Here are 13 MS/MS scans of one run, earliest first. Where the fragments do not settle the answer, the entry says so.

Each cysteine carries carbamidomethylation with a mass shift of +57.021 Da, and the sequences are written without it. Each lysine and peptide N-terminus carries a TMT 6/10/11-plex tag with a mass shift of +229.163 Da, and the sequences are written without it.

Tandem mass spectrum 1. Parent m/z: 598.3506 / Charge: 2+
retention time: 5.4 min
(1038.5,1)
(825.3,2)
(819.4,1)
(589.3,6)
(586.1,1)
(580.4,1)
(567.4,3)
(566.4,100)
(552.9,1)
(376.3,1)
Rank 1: DSSITSK (uncertain)
Peak labels: parent-H2O++ (589.3), y1 (376.3)

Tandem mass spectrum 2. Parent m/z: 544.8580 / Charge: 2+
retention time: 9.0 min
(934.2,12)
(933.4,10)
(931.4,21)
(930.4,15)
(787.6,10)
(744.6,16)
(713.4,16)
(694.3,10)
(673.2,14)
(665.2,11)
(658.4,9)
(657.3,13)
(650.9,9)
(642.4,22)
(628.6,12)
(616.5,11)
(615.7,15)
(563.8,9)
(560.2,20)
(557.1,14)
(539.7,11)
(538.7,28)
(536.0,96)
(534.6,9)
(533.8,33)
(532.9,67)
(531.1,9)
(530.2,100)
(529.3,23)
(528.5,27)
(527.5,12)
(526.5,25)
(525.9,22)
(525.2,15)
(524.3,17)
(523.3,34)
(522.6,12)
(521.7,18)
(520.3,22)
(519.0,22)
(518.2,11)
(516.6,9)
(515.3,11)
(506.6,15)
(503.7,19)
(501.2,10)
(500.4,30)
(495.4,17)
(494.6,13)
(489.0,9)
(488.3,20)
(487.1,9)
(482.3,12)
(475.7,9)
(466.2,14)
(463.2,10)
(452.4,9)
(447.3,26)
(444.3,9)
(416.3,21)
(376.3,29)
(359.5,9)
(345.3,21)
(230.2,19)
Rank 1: none found

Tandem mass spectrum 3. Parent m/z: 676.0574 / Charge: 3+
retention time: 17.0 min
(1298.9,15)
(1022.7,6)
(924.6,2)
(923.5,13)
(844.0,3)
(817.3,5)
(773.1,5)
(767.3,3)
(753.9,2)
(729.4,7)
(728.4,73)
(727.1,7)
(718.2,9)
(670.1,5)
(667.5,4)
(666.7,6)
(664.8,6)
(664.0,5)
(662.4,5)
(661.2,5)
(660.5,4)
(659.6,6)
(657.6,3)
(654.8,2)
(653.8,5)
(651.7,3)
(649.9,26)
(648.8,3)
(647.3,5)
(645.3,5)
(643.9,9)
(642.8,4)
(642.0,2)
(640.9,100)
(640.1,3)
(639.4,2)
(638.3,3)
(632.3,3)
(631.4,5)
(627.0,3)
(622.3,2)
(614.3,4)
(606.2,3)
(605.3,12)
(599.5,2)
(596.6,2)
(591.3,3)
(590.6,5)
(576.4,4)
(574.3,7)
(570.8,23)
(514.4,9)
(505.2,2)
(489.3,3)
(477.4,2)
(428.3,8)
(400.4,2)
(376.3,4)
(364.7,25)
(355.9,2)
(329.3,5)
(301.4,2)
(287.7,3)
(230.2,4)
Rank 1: unknown

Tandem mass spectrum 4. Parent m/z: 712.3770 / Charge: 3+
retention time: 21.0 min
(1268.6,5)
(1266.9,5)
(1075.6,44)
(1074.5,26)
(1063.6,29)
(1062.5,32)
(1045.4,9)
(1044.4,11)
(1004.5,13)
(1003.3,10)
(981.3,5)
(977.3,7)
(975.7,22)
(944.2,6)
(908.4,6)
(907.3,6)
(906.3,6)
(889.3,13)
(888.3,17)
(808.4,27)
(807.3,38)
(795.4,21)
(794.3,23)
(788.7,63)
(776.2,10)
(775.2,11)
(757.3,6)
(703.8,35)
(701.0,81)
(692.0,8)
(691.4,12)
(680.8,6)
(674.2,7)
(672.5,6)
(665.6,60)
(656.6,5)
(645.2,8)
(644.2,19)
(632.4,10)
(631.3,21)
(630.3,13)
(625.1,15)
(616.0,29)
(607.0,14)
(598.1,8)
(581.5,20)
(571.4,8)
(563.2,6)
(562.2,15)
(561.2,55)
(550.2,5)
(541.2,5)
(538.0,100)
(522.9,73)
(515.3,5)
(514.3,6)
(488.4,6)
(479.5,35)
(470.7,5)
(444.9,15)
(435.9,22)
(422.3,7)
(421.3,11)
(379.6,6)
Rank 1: not identified

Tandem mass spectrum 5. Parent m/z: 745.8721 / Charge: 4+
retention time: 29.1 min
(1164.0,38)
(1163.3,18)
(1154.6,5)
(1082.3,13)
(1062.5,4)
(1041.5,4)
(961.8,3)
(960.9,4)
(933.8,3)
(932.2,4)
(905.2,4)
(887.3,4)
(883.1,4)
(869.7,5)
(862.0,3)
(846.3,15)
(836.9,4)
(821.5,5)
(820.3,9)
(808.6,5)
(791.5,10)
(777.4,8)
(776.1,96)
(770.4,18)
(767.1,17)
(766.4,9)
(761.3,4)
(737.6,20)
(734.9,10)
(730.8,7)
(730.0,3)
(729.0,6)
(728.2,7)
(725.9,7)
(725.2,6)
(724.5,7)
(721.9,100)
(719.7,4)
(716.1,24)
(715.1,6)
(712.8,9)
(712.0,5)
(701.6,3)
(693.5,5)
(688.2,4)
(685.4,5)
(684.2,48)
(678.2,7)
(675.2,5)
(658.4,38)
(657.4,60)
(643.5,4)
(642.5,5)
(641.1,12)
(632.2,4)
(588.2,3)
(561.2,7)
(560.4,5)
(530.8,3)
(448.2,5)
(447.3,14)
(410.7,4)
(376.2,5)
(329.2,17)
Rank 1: no peptide assigned

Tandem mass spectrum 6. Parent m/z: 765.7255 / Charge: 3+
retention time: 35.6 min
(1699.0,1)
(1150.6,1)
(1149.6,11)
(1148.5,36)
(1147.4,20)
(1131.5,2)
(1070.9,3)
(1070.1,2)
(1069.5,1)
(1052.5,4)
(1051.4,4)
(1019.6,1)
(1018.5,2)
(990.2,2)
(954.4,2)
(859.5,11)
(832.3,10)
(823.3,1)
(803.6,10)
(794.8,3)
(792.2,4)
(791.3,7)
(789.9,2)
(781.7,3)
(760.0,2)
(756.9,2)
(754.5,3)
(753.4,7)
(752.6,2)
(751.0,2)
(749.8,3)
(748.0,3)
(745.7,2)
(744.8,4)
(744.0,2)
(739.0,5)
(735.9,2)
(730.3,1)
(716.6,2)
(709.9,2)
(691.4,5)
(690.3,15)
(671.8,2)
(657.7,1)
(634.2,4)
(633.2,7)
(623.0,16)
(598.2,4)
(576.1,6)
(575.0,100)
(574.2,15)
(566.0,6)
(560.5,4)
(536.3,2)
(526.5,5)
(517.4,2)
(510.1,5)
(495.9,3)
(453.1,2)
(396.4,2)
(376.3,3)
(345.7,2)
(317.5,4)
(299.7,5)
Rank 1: unidentified

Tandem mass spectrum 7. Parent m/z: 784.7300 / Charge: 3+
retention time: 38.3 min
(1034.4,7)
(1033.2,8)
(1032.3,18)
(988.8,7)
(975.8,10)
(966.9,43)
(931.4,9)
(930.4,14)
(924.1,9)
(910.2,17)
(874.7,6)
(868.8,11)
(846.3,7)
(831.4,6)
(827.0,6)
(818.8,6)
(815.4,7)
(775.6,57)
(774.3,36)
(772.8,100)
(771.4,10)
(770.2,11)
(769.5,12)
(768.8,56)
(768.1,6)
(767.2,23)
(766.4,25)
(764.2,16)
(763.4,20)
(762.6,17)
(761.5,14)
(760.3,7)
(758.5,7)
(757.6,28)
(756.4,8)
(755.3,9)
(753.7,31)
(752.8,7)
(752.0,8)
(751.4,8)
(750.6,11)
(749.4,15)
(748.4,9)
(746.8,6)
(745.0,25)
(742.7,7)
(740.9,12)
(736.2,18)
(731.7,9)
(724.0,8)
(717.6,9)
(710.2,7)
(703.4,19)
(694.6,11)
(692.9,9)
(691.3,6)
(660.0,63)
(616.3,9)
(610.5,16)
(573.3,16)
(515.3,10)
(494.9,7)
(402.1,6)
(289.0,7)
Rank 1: no confident match

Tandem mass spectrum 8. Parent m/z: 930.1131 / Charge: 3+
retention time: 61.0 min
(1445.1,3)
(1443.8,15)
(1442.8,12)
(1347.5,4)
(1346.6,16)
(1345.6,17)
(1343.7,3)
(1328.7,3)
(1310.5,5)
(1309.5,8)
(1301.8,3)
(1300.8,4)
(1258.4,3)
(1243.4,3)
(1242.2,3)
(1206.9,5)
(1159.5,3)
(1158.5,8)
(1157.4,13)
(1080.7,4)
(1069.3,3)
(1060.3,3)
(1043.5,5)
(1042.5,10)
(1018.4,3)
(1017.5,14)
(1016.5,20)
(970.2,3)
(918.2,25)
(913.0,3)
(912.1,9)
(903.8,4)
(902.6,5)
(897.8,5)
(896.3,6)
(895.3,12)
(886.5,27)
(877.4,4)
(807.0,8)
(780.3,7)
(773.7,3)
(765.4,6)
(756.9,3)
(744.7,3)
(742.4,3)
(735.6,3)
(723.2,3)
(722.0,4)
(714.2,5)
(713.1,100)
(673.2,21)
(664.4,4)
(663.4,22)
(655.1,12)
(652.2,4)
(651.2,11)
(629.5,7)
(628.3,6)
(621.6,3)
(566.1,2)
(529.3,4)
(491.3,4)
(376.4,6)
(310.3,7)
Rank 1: no reliable match

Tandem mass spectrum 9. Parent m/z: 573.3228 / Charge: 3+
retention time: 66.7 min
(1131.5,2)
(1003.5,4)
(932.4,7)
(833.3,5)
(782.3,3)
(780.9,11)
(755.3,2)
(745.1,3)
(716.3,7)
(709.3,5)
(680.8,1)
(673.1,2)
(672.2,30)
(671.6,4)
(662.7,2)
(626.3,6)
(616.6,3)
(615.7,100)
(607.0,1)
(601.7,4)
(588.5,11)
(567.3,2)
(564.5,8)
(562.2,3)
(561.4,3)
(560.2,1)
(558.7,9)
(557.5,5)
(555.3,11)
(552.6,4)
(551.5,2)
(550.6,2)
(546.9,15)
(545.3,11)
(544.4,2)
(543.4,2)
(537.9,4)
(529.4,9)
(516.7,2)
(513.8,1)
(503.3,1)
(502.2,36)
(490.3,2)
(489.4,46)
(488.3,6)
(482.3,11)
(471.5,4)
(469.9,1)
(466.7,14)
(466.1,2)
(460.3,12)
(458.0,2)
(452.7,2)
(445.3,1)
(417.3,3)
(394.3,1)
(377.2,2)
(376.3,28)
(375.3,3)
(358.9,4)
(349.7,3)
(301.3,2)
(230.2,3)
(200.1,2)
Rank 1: no confident match

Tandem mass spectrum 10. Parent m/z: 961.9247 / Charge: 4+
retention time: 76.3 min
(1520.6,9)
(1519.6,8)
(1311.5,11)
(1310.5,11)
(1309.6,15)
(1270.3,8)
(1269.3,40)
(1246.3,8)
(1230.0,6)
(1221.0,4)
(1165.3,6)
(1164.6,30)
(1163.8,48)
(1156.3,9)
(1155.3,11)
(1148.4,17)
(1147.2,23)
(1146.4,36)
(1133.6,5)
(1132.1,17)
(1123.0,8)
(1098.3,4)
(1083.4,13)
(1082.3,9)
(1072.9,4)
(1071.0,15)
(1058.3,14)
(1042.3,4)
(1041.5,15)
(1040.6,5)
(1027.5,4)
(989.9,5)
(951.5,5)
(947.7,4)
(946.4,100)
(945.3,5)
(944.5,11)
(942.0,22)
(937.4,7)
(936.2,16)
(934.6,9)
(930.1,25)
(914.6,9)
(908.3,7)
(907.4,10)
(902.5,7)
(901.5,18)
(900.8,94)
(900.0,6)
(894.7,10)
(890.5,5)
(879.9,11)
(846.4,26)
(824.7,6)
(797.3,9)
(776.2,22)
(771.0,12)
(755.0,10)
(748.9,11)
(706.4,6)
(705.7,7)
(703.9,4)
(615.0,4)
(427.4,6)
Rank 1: EM[Oxidation]MCFSDYPIPDHYPNYM[Oxidation]HNSQVLEYFR (uncertain); alternatively EMM[Oxidation]CFSDYPIPDHYPNYM[Oxidation]HNSQVLEYFR (outside chance)
Localization is not certain.
Peak labels, taking the likeliest candidate: y21+++ (900.8), y18++ (1163.8), b7 (1146.4), y20+++ (846.4), b7 isotope (1147.2), y18+++ (776.2), b8 (1309.6), y8 (1041.5), b5 (944.5), b8 isotope (1310.5), y14++ (907.4), b4 (797.3), b10 isotope (1520.6), b10 (1519.6)

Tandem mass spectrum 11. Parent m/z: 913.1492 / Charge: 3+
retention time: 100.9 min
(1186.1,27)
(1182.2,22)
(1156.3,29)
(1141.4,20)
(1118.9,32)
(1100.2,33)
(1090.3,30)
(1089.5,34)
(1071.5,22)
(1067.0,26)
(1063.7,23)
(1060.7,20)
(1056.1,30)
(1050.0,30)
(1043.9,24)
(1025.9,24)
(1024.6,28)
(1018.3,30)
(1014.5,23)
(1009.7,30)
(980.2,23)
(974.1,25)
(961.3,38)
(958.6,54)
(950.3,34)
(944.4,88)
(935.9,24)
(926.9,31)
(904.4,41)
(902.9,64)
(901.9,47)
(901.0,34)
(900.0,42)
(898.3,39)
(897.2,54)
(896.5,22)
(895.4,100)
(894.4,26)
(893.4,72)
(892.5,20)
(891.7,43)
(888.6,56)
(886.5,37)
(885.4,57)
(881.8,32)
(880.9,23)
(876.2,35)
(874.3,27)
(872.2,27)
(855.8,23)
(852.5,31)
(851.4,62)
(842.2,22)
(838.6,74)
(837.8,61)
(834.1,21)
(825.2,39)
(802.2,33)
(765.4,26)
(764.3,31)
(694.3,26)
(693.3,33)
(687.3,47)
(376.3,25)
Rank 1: no peptide assigned

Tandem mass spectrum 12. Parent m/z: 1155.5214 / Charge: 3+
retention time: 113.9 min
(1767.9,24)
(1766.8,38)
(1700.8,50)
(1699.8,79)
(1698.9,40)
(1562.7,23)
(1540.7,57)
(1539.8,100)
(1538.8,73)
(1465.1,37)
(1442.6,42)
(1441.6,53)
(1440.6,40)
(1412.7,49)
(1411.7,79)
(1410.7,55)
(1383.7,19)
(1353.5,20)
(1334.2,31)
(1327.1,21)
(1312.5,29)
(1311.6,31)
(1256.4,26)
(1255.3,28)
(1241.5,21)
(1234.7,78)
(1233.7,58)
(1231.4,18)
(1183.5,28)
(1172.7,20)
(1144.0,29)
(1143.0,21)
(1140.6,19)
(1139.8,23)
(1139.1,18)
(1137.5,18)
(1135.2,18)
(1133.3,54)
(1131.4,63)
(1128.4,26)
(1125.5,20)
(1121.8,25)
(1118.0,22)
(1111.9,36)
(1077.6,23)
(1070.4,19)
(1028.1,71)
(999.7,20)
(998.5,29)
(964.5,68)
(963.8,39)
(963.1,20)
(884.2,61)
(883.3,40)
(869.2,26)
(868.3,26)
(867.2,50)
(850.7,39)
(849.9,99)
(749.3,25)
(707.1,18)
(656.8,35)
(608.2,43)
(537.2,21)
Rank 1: unknown

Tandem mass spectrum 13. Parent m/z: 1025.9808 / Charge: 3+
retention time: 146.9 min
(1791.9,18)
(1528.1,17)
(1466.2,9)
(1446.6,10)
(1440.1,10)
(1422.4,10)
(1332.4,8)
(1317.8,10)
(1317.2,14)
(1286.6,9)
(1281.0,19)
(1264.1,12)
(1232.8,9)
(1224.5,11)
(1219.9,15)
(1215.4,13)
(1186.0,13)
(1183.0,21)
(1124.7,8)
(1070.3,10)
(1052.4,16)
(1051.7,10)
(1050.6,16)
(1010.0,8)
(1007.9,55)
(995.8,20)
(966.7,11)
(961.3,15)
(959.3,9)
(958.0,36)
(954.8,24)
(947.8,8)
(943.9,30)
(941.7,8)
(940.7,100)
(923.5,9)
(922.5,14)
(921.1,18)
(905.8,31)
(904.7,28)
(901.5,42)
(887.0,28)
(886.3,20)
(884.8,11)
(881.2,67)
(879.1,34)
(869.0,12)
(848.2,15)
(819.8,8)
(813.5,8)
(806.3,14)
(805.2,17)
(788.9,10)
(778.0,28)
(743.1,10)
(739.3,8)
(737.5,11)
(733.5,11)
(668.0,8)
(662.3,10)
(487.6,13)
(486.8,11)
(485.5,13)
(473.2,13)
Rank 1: not identified

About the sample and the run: Species: Mus musculus. Experimental condition: material: liver; strain: Collaborative Cross inbred strains (mixed); mixed: 10 Collaborative Cross mice of both sexes plus pooled reference channel. Digestion of the proteins employed trypsin. Instrument used: Orbitrap Fusion Lumos. Fragmentation used: CID. Fragment tolerance: 0.5 m/z.